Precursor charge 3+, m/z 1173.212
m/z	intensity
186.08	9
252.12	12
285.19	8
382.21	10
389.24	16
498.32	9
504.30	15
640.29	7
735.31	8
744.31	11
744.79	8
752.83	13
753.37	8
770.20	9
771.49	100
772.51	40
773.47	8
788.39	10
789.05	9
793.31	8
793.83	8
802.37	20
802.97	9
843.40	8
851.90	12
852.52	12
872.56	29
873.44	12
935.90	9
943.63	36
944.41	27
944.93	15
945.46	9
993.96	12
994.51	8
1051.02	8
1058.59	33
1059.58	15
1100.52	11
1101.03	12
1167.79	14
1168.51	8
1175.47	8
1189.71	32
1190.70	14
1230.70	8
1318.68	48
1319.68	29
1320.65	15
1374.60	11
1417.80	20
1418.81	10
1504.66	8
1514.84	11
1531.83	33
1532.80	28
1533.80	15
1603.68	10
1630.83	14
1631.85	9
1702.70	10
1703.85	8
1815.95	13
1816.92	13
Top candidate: NHEEEMKEFSNQ(deam)VVGQVNVEMDATPGIDLTR (0.30); alternatively NHEEEMKEFSN(deam)QVVGQVNVEMDATPGIDLTR (0.20); alternatively N(deam)HEEEMKEFSNQVVGQVNVEMDATPGIDLTR (0.15)
The peaks do not settle the modification site.
Peaks accounted for (top candidate):
186.08	9	?
252.12	12	b2+
285.19	8	?
382.21	10	?
389.24	16	y3+
498.32	9	?
504.30	15	y4+
640.29	7	?
735.31	8	?
744.31	11	?
744.79	8	?
752.83	13	b12++
753.37	8	?
770.20	9	b6+
771.49	100	y7+
772.51	40	y7+ isotope
773.47	8	?
788.39	10	?
789.05	9	?
793.31	8	?
793.83	8	?
802.37	20	b13++
802.97	9	?
843.40	8	?
851.90	12	b14++
852.52	12	?
872.56	29	y8+
873.44	12	y8+ isotope
935.90	9	?
943.63	36	y9+
944.41	27	?
944.93	15	?
945.46	9	?
993.96	12	b17++
994.51	8	?
1051.02	8	b18++
1058.59	33	y10+
1059.58	15	y10+ isotope
1100.52	11	b19++
1101.03	12	?
1167.79	14	?
1168.51	8	?
1175.47	8	?
1189.71	32	y11+
1190.70	14	y11+ isotope
1230.70	8	b21++
1318.68	48	y12+
1319.68	29	y12+ isotope
1320.65	15	?
1374.60	11	?
1417.80	20	y13+
1418.81	10	y13+ isotope
1504.66	8	b12+
1514.84	11	y14-NH3+
1531.83	33	y14+
1532.80	28	y14+ isotope
1533.80	15	?
1603.68	10	b13+
1630.83	14	y15+
1631.85	9	y15+ isotope
1702.70	10	b14+ or y30++
1703.85	8	?
1815.95	13	y17+
1816.92	13	y17+ isotope

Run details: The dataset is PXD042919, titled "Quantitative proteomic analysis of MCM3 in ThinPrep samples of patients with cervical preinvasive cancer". Sampled organism(s): Homo sapiens. Digestion enzyme: trypsin. Low-resolution MS/MS; allow 0.5 m/z on fragment masses.